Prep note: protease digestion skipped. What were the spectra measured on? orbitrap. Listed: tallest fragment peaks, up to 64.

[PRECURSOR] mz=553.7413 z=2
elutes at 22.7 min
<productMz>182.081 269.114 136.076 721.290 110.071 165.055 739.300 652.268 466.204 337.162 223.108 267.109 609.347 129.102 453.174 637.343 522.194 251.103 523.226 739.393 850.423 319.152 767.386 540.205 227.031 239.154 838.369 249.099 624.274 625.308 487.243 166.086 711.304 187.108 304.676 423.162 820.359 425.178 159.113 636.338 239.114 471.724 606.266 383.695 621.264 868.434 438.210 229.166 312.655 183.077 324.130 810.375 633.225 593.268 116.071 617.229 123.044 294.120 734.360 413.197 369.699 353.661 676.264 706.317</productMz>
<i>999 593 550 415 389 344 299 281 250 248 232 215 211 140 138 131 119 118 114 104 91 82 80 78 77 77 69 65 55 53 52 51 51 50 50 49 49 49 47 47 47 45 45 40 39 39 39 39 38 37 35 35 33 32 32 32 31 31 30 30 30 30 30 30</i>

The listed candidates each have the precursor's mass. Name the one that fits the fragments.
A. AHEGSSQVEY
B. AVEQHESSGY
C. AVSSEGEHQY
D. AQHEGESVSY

Answer: D

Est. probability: 0.99
Peak assignments: 110.07 [imm. H]; 136.08 [imm. Y]; 159.11 [int(SV-CO)]; 182.08 [y1+]; 183.08 [b2-NH3+]; 187.11 [int(SV)]; 239.11 [int(HE-CO)]; 249.10 [int(HE-H2O)]; 251.10 [y2-H2O+]; 267.11 [int(HE)]; 269.11 [y2+]; 319.15 [b3-H2O+]; 324.13 [int(HEG)]; 337.16 [b3+]; 438.21 [a4+]; 453.17 [int(HEGE)]; 466.20 [b4+]; 523.23 [b5+]; 624.27 [a6+]; 652.27 [b6+]; 711.30 [a7+]; 721.29 [b7-H2O+]; 739.30 [b7+]; 810.38 [a8+]; 820.36 [b8-H2O+]; 838.37 [b8+]